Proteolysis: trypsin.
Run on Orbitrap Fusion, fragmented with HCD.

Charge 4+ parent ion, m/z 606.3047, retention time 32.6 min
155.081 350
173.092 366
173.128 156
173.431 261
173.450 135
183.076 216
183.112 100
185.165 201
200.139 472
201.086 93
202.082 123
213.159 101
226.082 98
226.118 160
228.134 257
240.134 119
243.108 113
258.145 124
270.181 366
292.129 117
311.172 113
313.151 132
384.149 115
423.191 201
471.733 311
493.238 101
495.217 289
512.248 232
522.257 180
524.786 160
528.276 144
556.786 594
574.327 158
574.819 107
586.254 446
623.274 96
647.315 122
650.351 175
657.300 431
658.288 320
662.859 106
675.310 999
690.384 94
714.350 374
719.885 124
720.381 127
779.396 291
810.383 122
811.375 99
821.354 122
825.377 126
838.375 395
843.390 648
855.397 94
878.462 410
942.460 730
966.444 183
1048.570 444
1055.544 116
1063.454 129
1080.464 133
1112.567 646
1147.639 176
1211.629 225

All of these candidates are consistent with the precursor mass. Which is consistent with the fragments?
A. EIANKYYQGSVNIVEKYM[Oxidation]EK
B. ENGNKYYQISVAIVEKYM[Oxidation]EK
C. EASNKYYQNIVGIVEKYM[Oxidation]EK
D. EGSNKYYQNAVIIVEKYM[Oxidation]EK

Select C (EASNKYYQNIVGIVEKYM[Oxidation]EK). Matched fragment ions of the b and y series: 8 for A, 8 for B, 14 for C and 8 for D.

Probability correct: 99%
Peak identities: 423.191 y3+ +M[Oxidation]EK | 586.254 y4+ +Y | 714.350 y5+ +K | 843.390 y6+ +E | 942.460 y7+ +V | 471.733 y7++ | 1055.544 y8+ +I | 528.276 y8++ | 1112.567 y9+ +G | 556.786 y9++ | 1211.629 y10+ +V | 662.859 y11++ +I | 719.885 y12++ +N | 201.086 b2+ +EA | 258.145 y2-H2O+ | 522.257 y4-CH4SO+ | 650.351 y5-CH4SO+ | 779.396 y6-CH4SO+ | 825.377 y6-H2O+ | 878.462 y7-CH4SO+ | 1048.570 y9-CH4SO+ | 524.786 y9-CH4SO++ | 1147.639 y10-CH4SO+ | 183.076 b2-H2O+ | 384.149 b4-H2O+ | 512.248 b5-H2O+ | 675.310 b6-H2O+ | 838.375 b7-H2O+ | 647.315 b11-NH3++ | 173.092 a2+ | 185.165 int IV-CO | 200.139 int NI-CO | 202.082 int SN | 213.159 int IV | 228.134 int NI | 243.108 int QN | 270.181 int IVG | 292.129 int YQ | 493.238 int SNKY | 720.381 y12++ M+1